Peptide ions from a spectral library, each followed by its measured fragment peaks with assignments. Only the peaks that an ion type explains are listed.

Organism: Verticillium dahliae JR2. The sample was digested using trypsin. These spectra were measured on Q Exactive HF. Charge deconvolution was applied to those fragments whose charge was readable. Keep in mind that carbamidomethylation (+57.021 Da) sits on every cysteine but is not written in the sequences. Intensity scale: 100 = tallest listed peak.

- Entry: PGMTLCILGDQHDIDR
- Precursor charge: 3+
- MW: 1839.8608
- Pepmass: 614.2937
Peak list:
(127.09,11.2) [a2] (133.04,14.5) [imm. C(cam)] (143.12,3.0) [int. LG-CO] (155.08,54.4) [b2] (171.11,3.6) [int. LG] (175.12,40.0) [y1]
(187.14,9.8) [int. TL-CO] (215.14,3.8) [int. TL] (246.13,31.9) [int. LC-CO] (274.12,26.9) [int. LC] (286.12,15.8) [b3] (290.12,8.7) [int. GMT]
(290.15,5.7) [y2] (328.16,11.3) [y5++] (369.16,15.9) [b4-H2O] (375.17,9.6) [int. TLC] (383.19,7.6) [y6-H2O++] (383.68,13.4) [y6-NH3++]
(387.17,10.7) [b4] (403.23,23.2) [y3] (472.26,5.7) [a5] (482.24,3.7) [b5-H2O] (500.26,9.1) [b5] (518.26,29.9) [y4]
(591.30,11.2) [y10++] (655.31,29.3) [y5] (660.28,16.9) [b6] (662.81,3.2) [y11-NH3++] (727.86,3.4) [y12++] (766.35,8.7) [y6-NH3]
(773.37,12.0) [b7] (778.37,8.5) [y13++] (783.37,26.9) [y6] (898.40,10.7) [y7] (955.42,100.0) [y8] (1068.51,86.2) [y9]
(1181.60,15.2) [y10] (1341.63,12.4) [y11] (1743.82,10.7) [y15]
Confidence: 99%

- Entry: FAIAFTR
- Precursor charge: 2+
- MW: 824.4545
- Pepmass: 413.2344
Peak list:
(86.10,44.0) [imm. L/I] (120.08,100.0) [imm. F] (157.13,10.7) [int. AI-CO] (158.09,1.1) [y1-NH3] (175.12,11.6) [y1] (185.13,6.9) [int. AI]
(191.12,53.6) [a2] (219.11,36.0) [b2] (259.14,7.4) [y2-NH3] (276.17,5.0) [y2] (332.19,1.6) [b3] (406.21,1.9) [y3-NH3]
(423.24,19.8) [y3] (494.27,55.0) [y4] (607.36,49.5) [y5] (678.39,17.8) [y6]
Confidence: 99%

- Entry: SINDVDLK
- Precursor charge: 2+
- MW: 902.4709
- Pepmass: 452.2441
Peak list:
(72.08,7.5) [imm. V] (84.08,3.6) [imm. K-NH3] (86.10,22.3) [imm. L/I] (87.06,2.6) [imm. N] (129.10,8.9) [y1-H2O] (130.09,1.9) [y1-NH3]
(147.11,10.0) [y1] (173.13,100.0) [a2] (201.12,11.7) [b2] (230.08,6.3) [int. ND] (242.18,1.7) [y2-H2O] (260.20,18.7) [y2]
(329.15,1.9) [int. NDV] (375.22,3.9) [y3] (444.17,8.6) [int. NDVD] (474.29,6.8) [y4] (589.32,3.0) [y5] (686.33,2.3) [y6-NH3]
(703.36,27.8) [y6]
Confidence: 99%

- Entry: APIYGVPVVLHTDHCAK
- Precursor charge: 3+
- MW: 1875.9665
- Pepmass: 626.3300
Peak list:
(129.10,4.8) [y1-H2O] (130.09,1.8) [y1-NH3] (136.08,5.7) [imm. Y] (141.10,19.7) [a2] (147.11,1.7) [y1] (169.10,26.9) [b2]
(169.13,8.8) [int. VP-CO] (183.15,24.7) [int. PI-CO] (197.13,12.1) [int. VP] (211.14,10.3) [int. PI] (218.15,3.9) [y2] (221.09,8.4) [int. YG]
(249.16,6.6) [int. IY-CO] (254.15,1.2) [int. GVP] (264.17,1.5) [b3-H2O] (277.16,5.7) [int. IY] (282.18,8.1) [b3] (296.20,11.8) [int. VPV]
(298.10,1.7) [int. HC] (320.16,3.2) [int. YGV] (334.18,11.7) [int. IYG] (350.22,1.0) [int. VLH] (374.21,4.4) [int. PIY] (378.18,4.1) [y3]
(417.25,1.8) [a4] (425.69,1.6) [y7-H2O++] (431.23,1.9) [int. PIYG] (434.69,2.8) [y7++] (445.24,1.1) [b4] (482.23,1.1) [y8-H2O++]
(515.24,9.6) [y4] (530.30,1.7) [int. PIYGV] (601.33,1.6) [b6] (602.65,1.2) [y16+++] (630.27,1.3) [y5] (688.36,3.4) [y12++]
(707.87,1.1) [y13-H2O++] (731.31,11.7) [y6] (798.41,11.7) [y14++] (850.35,1.9) [y7-H2O] (868.37,22.4) [y7] (963.44,1.1) [y8-H2O]
(981.46,14.6) [y8] (1080.53,16.9) [y9] (1179.58,1.2) [y10] (1258.63,8.8) [y11-H2O] (1276.65,100.0) [y11] (1432.74,9.6) [y13]
Confidence: 99%